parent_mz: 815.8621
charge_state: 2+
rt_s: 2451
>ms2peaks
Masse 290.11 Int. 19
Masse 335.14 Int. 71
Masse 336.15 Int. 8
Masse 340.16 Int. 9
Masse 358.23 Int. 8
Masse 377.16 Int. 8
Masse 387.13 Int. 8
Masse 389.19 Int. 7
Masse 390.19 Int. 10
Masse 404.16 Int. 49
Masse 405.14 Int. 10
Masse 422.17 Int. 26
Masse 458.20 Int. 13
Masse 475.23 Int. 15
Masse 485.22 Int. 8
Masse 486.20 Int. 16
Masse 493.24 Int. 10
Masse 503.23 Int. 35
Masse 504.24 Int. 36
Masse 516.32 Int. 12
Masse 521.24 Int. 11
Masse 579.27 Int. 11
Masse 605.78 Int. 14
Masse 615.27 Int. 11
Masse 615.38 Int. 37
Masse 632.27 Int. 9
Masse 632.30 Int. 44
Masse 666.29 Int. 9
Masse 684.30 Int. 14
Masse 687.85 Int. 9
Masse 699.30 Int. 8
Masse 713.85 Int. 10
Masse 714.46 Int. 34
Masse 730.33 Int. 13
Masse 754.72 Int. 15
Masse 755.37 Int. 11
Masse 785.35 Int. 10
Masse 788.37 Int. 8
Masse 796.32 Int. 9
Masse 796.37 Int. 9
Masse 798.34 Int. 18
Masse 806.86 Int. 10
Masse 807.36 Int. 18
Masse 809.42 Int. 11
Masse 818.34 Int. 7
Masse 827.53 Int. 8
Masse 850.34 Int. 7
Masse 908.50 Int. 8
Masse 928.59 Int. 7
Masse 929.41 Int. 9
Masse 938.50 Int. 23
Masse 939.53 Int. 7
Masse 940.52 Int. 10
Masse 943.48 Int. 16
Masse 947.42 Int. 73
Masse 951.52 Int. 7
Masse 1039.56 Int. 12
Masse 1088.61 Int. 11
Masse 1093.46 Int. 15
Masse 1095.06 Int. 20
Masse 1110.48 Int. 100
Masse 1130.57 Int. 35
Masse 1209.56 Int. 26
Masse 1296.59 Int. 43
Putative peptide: NGYSVYEWQNENK
Confidence: firm, 99%
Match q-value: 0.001
Measured neutral mass: 1629.710 Da
Residues the ladder does not order: N1-G2, E7-W8, E11-K13
Peak annotations: [(1110.48, "y8"), (947.42, "y7"), (335.14, "b3"), (404.16, "b4-H2O"), (632.30, "y5"), (1296.59, "y10"), (504.24, "y4"), (503.23, "b5-H2O"), (1209.56, "y9"), (422.17, "b4"), (807.36, "parent-NH3²⁺"), (1093.46, "y8-NH3"), (684.30, "b6"), (730.33, "y11²⁺"), (521.24, "b5"), (615.27, "y5-NH3"), (806.86, "parent-H2O²⁺"), (390.19, "y3"), (405.14, "b4-NH3"), (796.32, "b7-NH3"), (929.41, "y7-H2O"), (666.29, "b6-H2O")]

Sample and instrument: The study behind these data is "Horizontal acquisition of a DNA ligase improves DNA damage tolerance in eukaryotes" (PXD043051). Sample origin: Adineta vaga. Sample conditions: material: whole animal soluble protein extract. Cleavage enzyme: trypsin. MS/MS acquired on timsTOF Pro.